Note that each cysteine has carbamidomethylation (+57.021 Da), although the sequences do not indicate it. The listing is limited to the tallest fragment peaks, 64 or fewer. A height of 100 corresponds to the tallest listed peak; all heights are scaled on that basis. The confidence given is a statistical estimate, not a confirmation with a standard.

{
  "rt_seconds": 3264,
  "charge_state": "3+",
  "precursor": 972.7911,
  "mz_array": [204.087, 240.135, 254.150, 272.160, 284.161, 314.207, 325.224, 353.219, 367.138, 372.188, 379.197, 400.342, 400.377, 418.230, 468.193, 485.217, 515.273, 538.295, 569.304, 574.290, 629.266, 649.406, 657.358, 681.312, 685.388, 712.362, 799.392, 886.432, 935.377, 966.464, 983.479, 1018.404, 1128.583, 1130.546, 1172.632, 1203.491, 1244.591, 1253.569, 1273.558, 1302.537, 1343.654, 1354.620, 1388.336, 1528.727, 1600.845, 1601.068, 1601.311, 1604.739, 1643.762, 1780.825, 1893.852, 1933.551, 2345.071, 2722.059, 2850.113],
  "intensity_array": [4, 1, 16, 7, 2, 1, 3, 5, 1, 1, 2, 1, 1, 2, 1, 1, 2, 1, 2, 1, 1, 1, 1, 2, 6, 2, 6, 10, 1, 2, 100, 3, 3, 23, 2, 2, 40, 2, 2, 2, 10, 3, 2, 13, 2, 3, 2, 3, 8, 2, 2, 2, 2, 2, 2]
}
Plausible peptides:
1. LASVGQMTSFNHDGQVNFPSSSSSYIR [firm]
Theoretical neutral mass: 2915.3508 Da | Error: +0.2 ppm | Explained intensity: 75% | Protein match: Proteolipid protein (A0A3Q0KHN5) | Taxon: Schistosoma mansoni | Observed mass: 2915.351 Da
Ions assigned:
254.150  b3-18
272.160  b3
353.219  b4-18
367.138  int NHD
372.188  int SVGQ
538.295  y4
712.362  y6
799.392  y7
886.432  y8
983.479  y9
1130.546  y10
1244.591  y11
1343.654  y12
1528.727  y14
1643.762  y15
1780.825  y16

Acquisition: Sample source (organism): Schistosoma mansoni. Digested with trypsin.